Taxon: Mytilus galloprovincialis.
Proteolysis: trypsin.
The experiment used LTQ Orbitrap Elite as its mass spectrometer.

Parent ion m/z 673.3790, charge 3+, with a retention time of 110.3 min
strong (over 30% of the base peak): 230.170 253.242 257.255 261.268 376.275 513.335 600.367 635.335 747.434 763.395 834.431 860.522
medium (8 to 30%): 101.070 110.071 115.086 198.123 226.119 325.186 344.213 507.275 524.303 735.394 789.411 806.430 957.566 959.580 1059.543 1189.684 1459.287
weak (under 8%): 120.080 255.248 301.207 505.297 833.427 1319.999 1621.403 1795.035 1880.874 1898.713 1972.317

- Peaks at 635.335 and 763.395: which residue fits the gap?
  For a gap of 128.060, the match is glutamine (Q), with residue mass 128.059.

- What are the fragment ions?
  - y1, 376.275
- y2, 513.335
- y3, 600.367
- y4, 747.434
- y5, 860.522
- y6, 959.580
- b1, 344.213
- b2, 507.275
- b3, 635.335
- b4, 763.395
- b5, 834.431
- b7, 1059.543
- a4, 735.394
- a5, 806.430
- int. PQ-CO, 198.123
- int. PQ, 226.119
- int. PQV, 325.186
- Q immonium, 101.070
- H immonium, 110.071
- F immonium, 120.080
- intact tag, 230.170

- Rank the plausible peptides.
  {"[TMT6plex]-NYQQAPQVLFSHK[TMT6plex]": "99%"}